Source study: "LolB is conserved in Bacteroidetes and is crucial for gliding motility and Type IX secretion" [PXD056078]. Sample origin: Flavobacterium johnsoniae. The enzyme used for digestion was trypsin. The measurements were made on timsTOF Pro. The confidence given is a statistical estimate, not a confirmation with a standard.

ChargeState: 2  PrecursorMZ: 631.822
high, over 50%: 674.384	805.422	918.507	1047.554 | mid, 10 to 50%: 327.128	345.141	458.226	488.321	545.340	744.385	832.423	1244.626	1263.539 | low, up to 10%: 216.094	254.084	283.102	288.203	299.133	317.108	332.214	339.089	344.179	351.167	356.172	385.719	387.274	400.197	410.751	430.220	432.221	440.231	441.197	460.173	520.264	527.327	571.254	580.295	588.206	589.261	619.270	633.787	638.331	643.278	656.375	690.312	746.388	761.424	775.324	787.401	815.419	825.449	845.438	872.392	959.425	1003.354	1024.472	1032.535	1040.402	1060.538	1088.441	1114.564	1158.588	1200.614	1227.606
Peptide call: NTEIMEGTVIR [near certain, 99%]
Calculated monoisotopic mass: 1261.6336 Da; Intensity explained: 69%; Bond coverage: 8 of 10; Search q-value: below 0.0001; Precursor neutral mass: 1261.629 Da; Order taken from the database: N1-T2, I10-R11
Assigned peaks: 216.094 = b2 | 288.203 = y2 | 327.128 = b3-H2O | 344.179 = int. TEI | 345.141 = b3 | 387.274 = y3 | 441.197 = b4-NH3 | 458.226 = b4 | 488.321 = y4 | 527.327 = y5-H2O | 545.340 = y5 | 571.254 = b5-H2O | 589.261 = b5 | 656.375 = y6-H2O | 674.384 = y6 | 775.324 = b7 | 787.401 = y7-H2O | 805.422 = y7 | 918.507 = y8 | 1047.554 = y9